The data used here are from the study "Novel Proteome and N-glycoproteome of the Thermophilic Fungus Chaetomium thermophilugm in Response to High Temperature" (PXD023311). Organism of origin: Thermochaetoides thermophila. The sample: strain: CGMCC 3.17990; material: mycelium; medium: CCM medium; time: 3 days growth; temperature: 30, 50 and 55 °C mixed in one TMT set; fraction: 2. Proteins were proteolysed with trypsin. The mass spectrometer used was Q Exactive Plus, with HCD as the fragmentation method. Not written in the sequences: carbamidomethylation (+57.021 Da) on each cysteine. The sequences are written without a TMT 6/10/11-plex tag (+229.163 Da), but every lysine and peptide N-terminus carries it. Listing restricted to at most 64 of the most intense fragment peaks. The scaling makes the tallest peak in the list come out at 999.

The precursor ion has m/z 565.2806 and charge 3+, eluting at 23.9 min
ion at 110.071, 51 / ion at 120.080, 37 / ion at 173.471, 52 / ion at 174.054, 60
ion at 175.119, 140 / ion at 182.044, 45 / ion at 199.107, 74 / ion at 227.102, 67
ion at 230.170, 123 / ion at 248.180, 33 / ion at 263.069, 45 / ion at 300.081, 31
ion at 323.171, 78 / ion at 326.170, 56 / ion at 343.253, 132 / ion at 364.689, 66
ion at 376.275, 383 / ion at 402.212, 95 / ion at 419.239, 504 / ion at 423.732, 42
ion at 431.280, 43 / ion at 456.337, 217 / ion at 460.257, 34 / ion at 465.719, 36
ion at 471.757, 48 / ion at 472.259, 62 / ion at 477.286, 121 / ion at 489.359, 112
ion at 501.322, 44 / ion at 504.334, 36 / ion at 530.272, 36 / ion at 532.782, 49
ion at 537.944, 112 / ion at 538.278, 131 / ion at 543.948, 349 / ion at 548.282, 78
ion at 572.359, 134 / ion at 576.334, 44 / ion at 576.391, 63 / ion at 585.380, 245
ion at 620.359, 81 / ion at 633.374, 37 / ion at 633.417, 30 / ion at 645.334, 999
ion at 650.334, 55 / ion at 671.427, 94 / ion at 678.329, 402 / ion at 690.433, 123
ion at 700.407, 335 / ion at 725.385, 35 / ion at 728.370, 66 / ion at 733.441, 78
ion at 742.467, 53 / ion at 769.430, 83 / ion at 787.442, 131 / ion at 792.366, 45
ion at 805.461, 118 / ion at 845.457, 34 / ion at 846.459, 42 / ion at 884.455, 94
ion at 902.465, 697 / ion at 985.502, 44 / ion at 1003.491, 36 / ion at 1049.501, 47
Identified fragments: [(175.119, "y1 +R"), (419.239, "y3 +PF"), (548.282, "y4 +E"), (645.334, "y5 +P"), (323.171, "y5²⁺"), (792.366, "y6 +M[Oxidation]"), (343.253, "b1 +L"), (456.337, "b2 +L"), (585.380, "b3 +E"), (700.407, "b4 +D"), (787.442, "b5 +S"), (902.465, "b6 +D"), (1049.501, "b7 +M[Oxidation]"), (402.212, "y3-NH3"), (530.272, "y4-H2O"), (728.370, "y6-CH4SO"), (769.430, "b5-H2O"), (884.455, "b6-H2O"), (985.502, "b7-CH4SO"), (543.948, "parent-CH4SO³⁺"), (199.107, "internal PE-CO"), (227.102, "internal PE"), (263.069, "internal DM[Oxidation]"), (120.080, "immonium F"), (230.170, "whole tag")]
Call: LLEDSDM[Oxidation]PEPFR [0.99]
Modifications: oxidation on M7 | Elemental formula: C71[13C]4H117N16[15N]O25S | Calculated mass: 1692.8232 Da | Explained intensity: 61% | Bonds covered: 10 of 11 | Source protein: Xaa-Pro aminopeptidase (CTHT_0021370, G0S3I4) | Taxon: Chaetomium thermophilum | Neutral mass: 1692.820 Da | Stretches of unproven order: P10-F11